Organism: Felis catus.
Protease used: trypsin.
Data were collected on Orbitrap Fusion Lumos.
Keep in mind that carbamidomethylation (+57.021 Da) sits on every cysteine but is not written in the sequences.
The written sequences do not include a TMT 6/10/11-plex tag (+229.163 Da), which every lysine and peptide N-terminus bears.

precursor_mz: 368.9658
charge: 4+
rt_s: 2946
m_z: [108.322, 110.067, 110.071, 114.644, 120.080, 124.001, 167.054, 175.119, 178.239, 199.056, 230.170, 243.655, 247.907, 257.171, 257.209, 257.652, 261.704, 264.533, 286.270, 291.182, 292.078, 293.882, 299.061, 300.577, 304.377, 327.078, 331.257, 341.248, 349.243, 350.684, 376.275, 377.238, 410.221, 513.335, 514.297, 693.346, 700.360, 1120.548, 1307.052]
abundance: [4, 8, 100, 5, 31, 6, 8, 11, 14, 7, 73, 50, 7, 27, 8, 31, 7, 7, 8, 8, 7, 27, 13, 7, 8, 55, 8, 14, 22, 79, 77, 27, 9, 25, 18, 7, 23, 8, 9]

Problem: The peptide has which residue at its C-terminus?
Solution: It is lysine (K).

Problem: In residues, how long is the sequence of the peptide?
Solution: Peptide length = 8 residues.

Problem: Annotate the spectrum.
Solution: 376.275 y1 +K; 513.335 y2 +H; 257.171 y2++; 377.238 b1 +F; 514.297 b2 +H; 257.652 b2++; 700.360 b4 +AD; 350.684 b4++; 349.243 a1; 110.071 immonium H; 120.080 immonium F; 230.170 cleaved tag

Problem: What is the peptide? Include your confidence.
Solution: FHADFIHK
Reliability: very high

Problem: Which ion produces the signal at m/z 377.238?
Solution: The peak at m/z 377.238 is b1: the first residue (F), charge 1+.

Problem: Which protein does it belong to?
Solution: AB hydrolase-1 domain-containing protein (BPHL, A0ABI7ZMW6), residues 250 to 257.